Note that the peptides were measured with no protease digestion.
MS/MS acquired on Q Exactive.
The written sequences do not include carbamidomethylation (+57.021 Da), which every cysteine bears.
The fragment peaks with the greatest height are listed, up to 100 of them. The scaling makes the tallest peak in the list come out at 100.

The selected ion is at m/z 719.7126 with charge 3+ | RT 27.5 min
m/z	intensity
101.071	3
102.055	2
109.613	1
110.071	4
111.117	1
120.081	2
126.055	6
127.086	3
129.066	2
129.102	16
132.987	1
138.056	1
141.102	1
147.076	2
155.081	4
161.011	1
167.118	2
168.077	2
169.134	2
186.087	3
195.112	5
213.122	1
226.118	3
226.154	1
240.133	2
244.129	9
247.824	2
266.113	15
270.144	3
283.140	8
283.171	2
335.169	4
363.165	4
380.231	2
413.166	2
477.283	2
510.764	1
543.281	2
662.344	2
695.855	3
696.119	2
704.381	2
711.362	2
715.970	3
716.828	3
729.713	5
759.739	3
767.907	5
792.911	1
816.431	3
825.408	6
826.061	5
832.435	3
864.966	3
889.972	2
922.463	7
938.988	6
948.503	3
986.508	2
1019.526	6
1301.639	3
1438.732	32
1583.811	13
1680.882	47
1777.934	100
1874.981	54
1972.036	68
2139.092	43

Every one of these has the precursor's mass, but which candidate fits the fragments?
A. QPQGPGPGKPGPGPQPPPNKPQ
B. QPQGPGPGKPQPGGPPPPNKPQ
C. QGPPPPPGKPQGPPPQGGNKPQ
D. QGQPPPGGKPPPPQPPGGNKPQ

C

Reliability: 99%
Explained peaks:
mz,ion
147.08,y1 +Q
244.13,y2 +P
543.28,y5 +GNK
825.41,y8 +PQG
922.46,y9 +P
1019.53,y10 +P
1301.64,y13 +PQG
1583.81,y16 +PGK
1680.88,y17 +P
1777.93,y18 +P
1874.98,y19 +P
1972.04,y20 +P
986.51,y20^2
186.09,b2 +QG
283.14,b3 +P
129.07,y1-H2O
226.12,y2-H2O
832.44,y17-NH3^2
168.08,b2-H2O
266.11,b3-NH3
363.17,b4-NH3
948.50,b20-H2O^2
101.07,a1
127.09,int GP-CO
155.08,int GP
167.12,int PP-CO
195.11,int PP
226.15,int KP
380.23,int PPGK
477.28,int PPPGK